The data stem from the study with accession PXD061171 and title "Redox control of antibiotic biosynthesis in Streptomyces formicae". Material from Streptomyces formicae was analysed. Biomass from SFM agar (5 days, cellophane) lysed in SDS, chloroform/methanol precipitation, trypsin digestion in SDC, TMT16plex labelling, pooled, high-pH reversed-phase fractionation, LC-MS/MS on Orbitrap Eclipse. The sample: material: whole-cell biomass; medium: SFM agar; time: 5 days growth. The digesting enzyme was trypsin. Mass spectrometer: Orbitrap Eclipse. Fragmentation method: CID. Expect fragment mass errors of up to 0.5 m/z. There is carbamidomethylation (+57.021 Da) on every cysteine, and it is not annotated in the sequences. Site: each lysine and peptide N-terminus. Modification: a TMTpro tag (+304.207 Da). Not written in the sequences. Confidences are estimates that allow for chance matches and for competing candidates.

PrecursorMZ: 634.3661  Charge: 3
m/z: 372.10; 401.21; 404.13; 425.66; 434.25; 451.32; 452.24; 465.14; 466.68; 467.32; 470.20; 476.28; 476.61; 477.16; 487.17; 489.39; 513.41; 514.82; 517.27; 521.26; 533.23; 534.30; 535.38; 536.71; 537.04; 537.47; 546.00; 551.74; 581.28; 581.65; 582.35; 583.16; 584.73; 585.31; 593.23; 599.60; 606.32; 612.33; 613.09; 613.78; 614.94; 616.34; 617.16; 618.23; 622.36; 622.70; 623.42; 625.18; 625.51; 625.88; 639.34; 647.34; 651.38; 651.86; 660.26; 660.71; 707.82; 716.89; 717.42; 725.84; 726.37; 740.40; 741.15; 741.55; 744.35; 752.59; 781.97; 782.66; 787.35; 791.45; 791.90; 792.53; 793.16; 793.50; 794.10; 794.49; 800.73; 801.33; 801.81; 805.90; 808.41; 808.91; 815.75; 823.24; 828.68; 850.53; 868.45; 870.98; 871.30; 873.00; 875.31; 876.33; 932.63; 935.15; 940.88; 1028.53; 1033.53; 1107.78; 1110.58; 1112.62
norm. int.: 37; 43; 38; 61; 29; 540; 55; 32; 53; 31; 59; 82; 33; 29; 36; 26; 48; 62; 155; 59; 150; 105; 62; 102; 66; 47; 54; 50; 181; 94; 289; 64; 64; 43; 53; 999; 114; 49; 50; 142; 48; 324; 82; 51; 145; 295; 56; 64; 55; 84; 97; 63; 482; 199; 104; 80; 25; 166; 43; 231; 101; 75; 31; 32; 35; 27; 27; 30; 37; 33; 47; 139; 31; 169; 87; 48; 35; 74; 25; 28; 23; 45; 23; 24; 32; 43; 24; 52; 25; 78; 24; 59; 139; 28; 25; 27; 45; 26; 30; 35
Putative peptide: VIVQGMTGATGMK - 99%
Molecular formula: C70[13C]14H147N17[15N]4O23S2; Monoisotopic mass: 1900.0771 Da; Mass error: -0.3 ppm; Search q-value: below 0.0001; Organism: Streptomyces formicae; Residues the ladder does not order: V1-V3, Q4-M6, G8-A9
Marked peaks:
y1	451.32
y2	582.35
y3	639.34
y4	740.40
y6	868.45
b3	616.34
b6	932.63
b7	1033.53
b9++	581.28
b11++	660.26
b12++	725.84
y3-NH3	622.36
y5-H2O	793.50
y7-H2O++	476.28
b11-H2O++	651.38
b12-H2O++	716.89
a2	489.39
b2 or b7++	517.27
y1 isotope	452.24
y2 isotope	583.16
b3 isotope	617.16